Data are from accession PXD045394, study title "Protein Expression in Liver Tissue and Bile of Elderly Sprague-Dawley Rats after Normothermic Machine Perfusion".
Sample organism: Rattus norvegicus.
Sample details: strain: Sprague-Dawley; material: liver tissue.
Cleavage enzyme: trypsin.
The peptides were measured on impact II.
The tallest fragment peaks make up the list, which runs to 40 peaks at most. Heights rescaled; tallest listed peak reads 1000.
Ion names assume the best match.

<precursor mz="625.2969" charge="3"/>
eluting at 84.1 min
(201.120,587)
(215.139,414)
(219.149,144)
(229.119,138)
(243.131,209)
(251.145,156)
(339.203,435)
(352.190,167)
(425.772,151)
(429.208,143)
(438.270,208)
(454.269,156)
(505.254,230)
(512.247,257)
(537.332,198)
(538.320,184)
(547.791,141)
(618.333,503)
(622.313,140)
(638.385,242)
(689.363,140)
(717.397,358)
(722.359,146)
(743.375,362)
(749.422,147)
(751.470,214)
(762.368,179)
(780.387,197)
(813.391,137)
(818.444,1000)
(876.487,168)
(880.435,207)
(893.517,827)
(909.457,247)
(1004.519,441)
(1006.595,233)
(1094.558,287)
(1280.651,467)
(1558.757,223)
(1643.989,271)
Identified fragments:
1280.651	y10
743.375	y6
1094.558	y9
1558.757	y12
880.435	y7
722.359	y11^2
547.791	y9^2
Candidate: DSLDYWTIHGLWPDR
Est. probability: 90%
Mods: none
Calculated mass: 1872.8795 Da
Mass error: -5.7 ppm
Matched intensity: 17%
Observed mass: 1872.869 Da
Stretches of unproven order: D1-L3, T7-I8, G10-R15